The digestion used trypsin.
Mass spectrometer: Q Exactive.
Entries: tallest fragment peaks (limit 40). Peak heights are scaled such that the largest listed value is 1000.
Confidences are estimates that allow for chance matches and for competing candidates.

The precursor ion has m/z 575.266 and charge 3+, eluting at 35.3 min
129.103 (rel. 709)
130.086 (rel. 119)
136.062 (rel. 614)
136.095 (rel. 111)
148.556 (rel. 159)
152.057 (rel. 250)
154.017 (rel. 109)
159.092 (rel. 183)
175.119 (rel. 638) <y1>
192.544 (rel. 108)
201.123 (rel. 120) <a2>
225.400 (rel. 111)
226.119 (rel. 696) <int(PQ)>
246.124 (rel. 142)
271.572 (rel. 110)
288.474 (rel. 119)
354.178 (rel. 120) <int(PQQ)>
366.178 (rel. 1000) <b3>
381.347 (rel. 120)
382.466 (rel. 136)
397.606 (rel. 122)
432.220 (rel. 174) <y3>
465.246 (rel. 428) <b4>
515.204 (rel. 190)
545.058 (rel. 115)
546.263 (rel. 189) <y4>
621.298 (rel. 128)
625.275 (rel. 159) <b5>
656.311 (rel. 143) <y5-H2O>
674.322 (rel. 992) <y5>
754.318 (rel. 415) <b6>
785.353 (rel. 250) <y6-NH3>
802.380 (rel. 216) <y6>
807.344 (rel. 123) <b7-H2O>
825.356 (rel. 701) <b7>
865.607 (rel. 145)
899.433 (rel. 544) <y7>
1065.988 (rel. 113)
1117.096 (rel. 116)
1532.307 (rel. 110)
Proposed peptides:
  DLHVC[Carbamidomethyl]EAPQQNQER - 99%
Elemental formula: C69H110N24O26S
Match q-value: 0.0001
Precursor neutral mass: 1722.776 Da
Order not fixed by the main ion series: D1-H3, Q12-E13